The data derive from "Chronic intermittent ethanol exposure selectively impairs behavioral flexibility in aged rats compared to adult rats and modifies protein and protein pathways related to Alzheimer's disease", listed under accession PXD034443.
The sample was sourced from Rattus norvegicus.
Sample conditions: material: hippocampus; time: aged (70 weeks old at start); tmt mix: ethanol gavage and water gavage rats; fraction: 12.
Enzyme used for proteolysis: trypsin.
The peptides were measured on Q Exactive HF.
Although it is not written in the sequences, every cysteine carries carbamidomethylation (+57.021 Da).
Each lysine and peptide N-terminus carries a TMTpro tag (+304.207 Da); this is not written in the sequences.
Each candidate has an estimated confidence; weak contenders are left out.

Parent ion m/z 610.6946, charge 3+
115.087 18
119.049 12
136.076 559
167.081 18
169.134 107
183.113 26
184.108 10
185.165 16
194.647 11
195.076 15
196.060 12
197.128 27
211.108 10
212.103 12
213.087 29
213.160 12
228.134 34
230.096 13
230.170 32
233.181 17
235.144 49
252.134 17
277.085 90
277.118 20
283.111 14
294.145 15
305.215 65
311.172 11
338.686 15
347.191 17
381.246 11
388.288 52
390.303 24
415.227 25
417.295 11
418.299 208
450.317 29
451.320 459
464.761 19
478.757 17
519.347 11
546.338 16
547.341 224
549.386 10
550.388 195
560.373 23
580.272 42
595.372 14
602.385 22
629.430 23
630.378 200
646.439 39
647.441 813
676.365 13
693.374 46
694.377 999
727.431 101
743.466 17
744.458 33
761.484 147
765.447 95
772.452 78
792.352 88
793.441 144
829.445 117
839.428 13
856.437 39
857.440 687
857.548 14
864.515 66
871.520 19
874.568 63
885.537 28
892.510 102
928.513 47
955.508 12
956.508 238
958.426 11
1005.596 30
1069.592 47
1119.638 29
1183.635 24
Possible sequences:
* LEM[Oxidation]YVLNPVK, near certain, 99%
Mods: oxidation on M3
Calculated monoisotopic mass: 1829.0618 Da
Precursor mass error: +0.1 ppm
Intensity explained: 82%
Cleavages seen: 9 of 9
Taxon: Rattus norvegicus
Measured neutral mass: 1829.062 Da
Order taken from the database: none
Assigned peaks: y1+ 451.320 | y2+ 550.388 | y3+ 647.441 | y4+ 761.484 | y4++ 381.246 | y5+ 874.568 | b1+ 418.299 | b2+ 547.341 | b3+ 694.377 | b4+ 857.440 | b5+ 956.508 | b6+ 1069.592 | b7+ 1183.635 | y3-H2O+ 629.430 | y4-NH3+ 744.458 | y5-NH3+ 857.548 | b3-CH4SO+ 630.378 | b3-H2O+ 676.365 | b4-CH4SO+ 793.441 | b4-H2O+ 839.428 | b5-CH4SO+ 892.510 | b6-CH4SO+ 1005.596 | b7-CH4SO+ 1119.638 | a1+ 390.303 | a2+ 519.347 | a4+ 829.445 | a5+ 928.513 | PV-CO internal 169.134 | NP-CO internal 184.108 | VL-CO internal 185.165 | PV internal 197.128 | NP internal 212.103 | VL internal 213.160 | LN internal 228.134 | EM[Oxidation] internal 277.085 | NPV internal 311.172 | Y immonium 136.076 | whole tag 305.215